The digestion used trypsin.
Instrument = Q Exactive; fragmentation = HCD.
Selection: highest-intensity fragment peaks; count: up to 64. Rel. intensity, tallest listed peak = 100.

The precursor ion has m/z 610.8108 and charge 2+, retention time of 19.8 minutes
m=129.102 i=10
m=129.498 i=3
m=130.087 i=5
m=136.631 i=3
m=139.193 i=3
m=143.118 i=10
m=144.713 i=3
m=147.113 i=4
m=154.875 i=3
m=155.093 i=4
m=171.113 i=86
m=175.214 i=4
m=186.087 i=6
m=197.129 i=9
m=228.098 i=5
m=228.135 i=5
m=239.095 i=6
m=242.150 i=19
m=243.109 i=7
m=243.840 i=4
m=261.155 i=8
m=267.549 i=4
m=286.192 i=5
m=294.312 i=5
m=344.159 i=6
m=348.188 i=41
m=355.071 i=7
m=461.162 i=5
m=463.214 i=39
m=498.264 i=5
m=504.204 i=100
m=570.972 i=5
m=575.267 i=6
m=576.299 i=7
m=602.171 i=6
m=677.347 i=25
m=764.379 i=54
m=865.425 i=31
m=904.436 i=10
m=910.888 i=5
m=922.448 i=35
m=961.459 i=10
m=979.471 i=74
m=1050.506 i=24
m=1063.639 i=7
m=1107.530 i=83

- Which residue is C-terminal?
  K, lysine.

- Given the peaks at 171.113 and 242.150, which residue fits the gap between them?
  The difference is 71.037, which corresponds to alanine (A), residue mass 71.037.

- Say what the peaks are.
  y(1) +K at 147.113, y(2) +N at 261.155, y(3) +S at 348.188, y(4) +D at 463.214, y(5) +L at 576.299, y(6) +T at 677.347, y(7) +S at 764.379, y(8) +T at 865.425, y(9) +G at 922.448, y(10) +G at 979.471, y(11) +A at 1050.506, y(12) +G at 1107.530, b(2) +IG at 171.113, b(3) +A at 242.150, y(1)-H2O at 129.102, y(1)-NH3 at 130.087, y(9)-H2O at 904.436, y(10)-H2O at 961.459, a(2) at 143.118, internal GAG at 186.087, internal GAGG at 243.109

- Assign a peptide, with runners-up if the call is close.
  IGAGGTSTLDSNK
How sure: 0.99